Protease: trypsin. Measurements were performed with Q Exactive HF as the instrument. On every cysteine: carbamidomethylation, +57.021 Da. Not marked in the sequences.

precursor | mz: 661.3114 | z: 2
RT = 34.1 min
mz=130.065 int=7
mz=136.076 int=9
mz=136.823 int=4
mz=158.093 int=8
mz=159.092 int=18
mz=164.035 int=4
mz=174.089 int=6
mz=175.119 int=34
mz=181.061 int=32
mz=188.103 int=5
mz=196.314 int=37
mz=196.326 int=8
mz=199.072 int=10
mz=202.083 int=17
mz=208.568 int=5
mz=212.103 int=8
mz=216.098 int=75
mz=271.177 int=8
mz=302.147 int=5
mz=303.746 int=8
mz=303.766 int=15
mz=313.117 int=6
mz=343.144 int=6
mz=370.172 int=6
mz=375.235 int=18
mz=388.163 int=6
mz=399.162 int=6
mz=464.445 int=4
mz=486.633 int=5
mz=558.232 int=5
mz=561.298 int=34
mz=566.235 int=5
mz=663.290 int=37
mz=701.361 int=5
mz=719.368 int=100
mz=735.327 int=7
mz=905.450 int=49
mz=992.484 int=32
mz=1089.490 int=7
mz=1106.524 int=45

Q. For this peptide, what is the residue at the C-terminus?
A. Arginine (R).

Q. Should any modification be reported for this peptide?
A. No modifications to list.

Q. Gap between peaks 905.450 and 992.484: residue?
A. The gap is 87.034, which matches serine (S), residue mass 87.032.

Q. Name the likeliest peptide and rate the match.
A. SQNSWGTGESLR
Match confidence: 0.99
Could also be: nothing close

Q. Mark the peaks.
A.
y7: 719.368
b2: 216.098
y8: 905.450
y10: 1106.524
y1: 175.119
y5: 561.298
y9: 992.484
imm(W): 159.092
y3: 375.235
internal-NS: 202.083
b2-NH3: 199.072
y2-NH3: 271.177
y1-NH3: 158.093
y10-NH3: 1089.490
internal-NSW: 388.163
b3-NH3: 313.117
internal-NS-CO: 174.089
b4-H2O: 399.162
a2: 188.103
a3: 302.147
y7-H2O: 701.361

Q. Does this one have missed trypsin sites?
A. None.

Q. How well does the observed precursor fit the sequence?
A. The m/z should be 661.3102 in theory, so the error is +1.8 ppm.

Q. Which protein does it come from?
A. Lamin-B2 (LMNB2, A0A3Q2HU54), residues 550 to 561.

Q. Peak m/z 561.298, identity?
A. Assignment for m/z 561.298: y5, i.e. the last 5 residues (GESLR), charge 1+.